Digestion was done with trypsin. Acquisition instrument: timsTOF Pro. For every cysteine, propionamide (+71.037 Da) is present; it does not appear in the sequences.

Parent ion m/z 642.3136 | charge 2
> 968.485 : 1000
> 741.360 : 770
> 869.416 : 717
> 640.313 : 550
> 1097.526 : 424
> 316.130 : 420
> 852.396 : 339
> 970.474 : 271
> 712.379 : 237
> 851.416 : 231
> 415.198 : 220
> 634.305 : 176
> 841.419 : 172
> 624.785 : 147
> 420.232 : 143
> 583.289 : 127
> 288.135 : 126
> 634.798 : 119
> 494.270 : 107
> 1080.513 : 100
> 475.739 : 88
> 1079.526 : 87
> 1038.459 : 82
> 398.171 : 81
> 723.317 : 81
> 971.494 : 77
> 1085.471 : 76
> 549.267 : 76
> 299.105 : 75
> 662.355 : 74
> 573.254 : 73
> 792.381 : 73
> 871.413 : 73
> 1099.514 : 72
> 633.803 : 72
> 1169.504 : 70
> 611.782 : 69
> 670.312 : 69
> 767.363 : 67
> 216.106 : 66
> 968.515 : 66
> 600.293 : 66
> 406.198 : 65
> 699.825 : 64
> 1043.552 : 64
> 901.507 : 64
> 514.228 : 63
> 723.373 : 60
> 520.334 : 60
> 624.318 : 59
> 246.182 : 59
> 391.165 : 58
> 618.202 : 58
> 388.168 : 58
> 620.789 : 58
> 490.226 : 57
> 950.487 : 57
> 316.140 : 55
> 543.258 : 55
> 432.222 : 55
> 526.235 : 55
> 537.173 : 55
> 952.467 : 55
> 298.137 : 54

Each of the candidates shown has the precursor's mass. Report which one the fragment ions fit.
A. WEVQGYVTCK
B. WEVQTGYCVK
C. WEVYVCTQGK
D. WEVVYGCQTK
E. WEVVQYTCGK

(B)
The counts of b and y ions that match are 8 for A, 12 for B, 6 for C, 6 for D and 6 for E.

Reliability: very high, 99%
Marked peaks:
y2	246.182
a2	288.135
b2	316.130
b3	415.198
y3	420.232
y8-H2O++	475.739
b4-NH3	526.235
b4	543.258
y9++	549.267
y4	583.289
precursor-NH3++	633.803
y5	640.313
y6	741.360
y7-H2O	851.416
y7-NH3	852.396
y7	869.416
y8-H2O	950.487
y8	968.485
y9-H2O	1079.526
y9-NH3	1080.513
y9	1097.526